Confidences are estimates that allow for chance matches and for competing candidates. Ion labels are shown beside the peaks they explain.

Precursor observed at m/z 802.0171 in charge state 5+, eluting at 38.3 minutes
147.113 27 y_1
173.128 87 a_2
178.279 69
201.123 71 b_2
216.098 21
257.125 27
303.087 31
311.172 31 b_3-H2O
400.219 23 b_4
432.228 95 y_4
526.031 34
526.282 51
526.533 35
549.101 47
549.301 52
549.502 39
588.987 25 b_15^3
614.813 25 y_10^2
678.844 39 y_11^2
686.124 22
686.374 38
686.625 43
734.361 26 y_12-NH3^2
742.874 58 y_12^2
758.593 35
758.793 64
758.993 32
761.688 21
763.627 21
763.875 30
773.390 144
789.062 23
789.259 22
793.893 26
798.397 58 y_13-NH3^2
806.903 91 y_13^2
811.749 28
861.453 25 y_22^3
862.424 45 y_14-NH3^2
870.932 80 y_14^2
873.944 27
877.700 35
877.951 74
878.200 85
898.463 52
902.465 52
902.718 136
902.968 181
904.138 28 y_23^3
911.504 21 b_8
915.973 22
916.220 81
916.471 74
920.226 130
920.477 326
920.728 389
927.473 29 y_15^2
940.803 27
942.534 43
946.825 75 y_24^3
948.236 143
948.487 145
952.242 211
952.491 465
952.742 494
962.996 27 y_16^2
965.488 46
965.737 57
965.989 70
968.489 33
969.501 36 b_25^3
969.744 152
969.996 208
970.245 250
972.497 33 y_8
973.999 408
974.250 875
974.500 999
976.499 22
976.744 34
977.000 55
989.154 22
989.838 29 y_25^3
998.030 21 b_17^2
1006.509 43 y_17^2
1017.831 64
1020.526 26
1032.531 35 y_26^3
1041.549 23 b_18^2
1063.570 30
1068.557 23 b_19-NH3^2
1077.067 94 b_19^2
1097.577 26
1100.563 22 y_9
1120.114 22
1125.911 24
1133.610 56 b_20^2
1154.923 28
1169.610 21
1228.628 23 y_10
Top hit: ISQAVRQQQEQQLARMVSALQQQQQQQQRQPGMK
Posterior probability: 99%
PTMs: none | Chemical formula: C164H281N59O54S2 | Monoisotopic mass: 4005.0497 Da | Mass error: -0.2 ppm | Bonds covered: 20 of 33 | Protein match: Trinucleotide repeat-containing gene 6B protein (TNRC6B, Q9UPQ9) | Organism: Homo sapiens | Residues the ladder does not order: I1-S2, Q3-A4, V5-Q8, L13-R15, M16-V17, Q27-Q30, P31-M33

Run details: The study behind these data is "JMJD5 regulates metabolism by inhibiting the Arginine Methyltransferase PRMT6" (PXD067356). Organisms in this study: Homo sapiens and Mus musculus. Sample details: genotype: JMJD5 catalytically dead mutant. The proteins had been digested by trypsin. The measurements used Orbitrap Fusion Lumos as the mass spectrometer and HCD for fragmentation.